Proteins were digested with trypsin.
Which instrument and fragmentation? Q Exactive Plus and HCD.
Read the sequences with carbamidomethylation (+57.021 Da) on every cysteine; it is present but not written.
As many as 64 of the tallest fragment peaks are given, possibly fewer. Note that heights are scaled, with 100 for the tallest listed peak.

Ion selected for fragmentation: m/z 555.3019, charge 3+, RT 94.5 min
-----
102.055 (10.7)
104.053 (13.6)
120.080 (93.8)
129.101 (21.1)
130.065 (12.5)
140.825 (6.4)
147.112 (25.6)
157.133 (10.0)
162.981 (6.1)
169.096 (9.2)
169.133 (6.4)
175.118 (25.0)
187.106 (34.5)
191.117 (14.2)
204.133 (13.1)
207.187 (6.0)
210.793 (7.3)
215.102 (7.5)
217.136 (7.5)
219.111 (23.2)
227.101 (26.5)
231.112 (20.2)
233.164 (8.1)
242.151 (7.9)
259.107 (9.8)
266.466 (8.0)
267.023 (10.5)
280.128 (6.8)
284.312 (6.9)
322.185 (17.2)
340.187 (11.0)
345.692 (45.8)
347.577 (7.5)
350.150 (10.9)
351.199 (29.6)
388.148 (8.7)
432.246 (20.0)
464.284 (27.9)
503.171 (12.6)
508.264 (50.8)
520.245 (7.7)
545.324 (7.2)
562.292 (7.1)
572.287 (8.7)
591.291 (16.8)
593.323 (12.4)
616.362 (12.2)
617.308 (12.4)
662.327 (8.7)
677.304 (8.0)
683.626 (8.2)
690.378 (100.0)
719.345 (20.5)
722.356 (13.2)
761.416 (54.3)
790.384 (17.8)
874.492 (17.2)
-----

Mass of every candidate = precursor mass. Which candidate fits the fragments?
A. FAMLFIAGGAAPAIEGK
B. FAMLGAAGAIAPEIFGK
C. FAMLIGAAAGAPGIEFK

B fits best.

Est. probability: 0.99
Labelled peaks: {"102.06": "Imm-E", "104.05": "Imm-M", "120.08": "Imm-F", "129.10": "y1-H2O+", "147.11": "y1+", "169.10": "int(AP)", "187.11": "y2-NH3+", "191.12": "a2+", "204.13": "y2+", "219.11": "b2+", "227.10": "int(PE)", "345.69": "y6++", "350.15": "b3+", "351.20": "y3+", "464.28": "y4+", "591.29": "b6+", "593.32": "y5+", "662.33": "b7+", "690.38": "y6+", "719.35": "b8+", "761.42": "y7+", "790.38": "b9+", "874.49": "y8+"}